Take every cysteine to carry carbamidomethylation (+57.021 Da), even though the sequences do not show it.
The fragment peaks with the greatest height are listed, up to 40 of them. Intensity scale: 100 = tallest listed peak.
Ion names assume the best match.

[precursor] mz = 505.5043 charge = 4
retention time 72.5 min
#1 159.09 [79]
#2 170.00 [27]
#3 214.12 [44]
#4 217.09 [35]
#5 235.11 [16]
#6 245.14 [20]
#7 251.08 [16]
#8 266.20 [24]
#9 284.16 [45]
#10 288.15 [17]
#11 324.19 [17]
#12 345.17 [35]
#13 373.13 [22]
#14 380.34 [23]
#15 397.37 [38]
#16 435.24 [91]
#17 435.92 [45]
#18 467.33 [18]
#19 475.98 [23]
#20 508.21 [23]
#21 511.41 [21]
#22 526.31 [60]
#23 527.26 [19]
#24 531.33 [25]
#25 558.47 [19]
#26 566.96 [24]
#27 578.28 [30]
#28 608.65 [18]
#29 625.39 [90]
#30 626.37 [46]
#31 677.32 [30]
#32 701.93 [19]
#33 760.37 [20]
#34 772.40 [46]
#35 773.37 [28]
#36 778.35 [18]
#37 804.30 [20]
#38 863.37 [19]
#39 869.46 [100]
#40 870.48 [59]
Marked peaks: 869.46 is y7, 435.24 is y7^2+, 625.39 is y5, 159.09 is W immonium, 526.31 is y4, 870.48 is y7 M+1, 772.40 is y6, 626.37 is y5 M+1, 284.16 is y2, 397.37 is y3, 345.17 is a2, 773.37 is y6 M+1, 266.20 is y2-H2O, 566.96 is b9-H2O^2+, 475.98 is b7^2+, 508.21 is y4-H2O, 373.13 is b2, 527.26 is y4 M+1, 324.19 is y8^3+
Matches:
1. WWPHLDDVTPFVELHK - 90%
Mods: none | Calculated monoisotopic mass: 2018.0050 Da | Precursor error: -8.4 ppm | Share of listed intensity explained: 63% | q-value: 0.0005 | Protein: Isopentenyl-diphosphate delta-isomerase 2 (IDI2, Q9BXS1) | Residues: 208-223 | Observed mass: 2017.988 Da | Residues whose order the peaks leave open: P3-D7, H15-K16

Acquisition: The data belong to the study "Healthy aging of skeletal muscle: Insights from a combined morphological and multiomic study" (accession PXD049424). The sample was taken from Homo sapiens. Conditions of this sample: material: skeletal muscle biopsy; clinical group: healthy (no neuromuscular disorder); extract: whole tissue protein lysate, tryptic digest. Digestion enzyme: trypsin. Mass spectrometer Orbitrap Fusion Lumos, fragmentation HCD. Expect fragment mass errors of up to 0.5 m/z.